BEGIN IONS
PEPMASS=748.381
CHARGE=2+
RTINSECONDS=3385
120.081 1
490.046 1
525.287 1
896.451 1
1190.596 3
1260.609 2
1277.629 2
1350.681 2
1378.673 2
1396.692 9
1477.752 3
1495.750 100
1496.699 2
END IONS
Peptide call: RPRDLEEFFSTV
Reliability: fairly confident, 90%
Lower-ranked matches: none in contention
Molecular formula: C67H102N18O21
Explained intensity: 89%
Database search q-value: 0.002
Source protein: RNA-binding protein 39 (RBM39, Q14498)
Location: 165-176
Protein's organism: Homo sapiens
Fragment assignments: 120.08 (Imm-F), 525.29 (b4), 896.45 (b7), 1190.60 (b9), 1260.61 (b10-NH3), 1277.63 (b10), 1350.68 (a11), 1378.67 (b11), 1495.75 (precursor)

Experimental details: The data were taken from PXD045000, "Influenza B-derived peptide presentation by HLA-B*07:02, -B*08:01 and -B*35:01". Sampled organism(s): Homo sapiens. The peptides were not produced by a protease digestion step. Analysis was carried out on Q Exactive.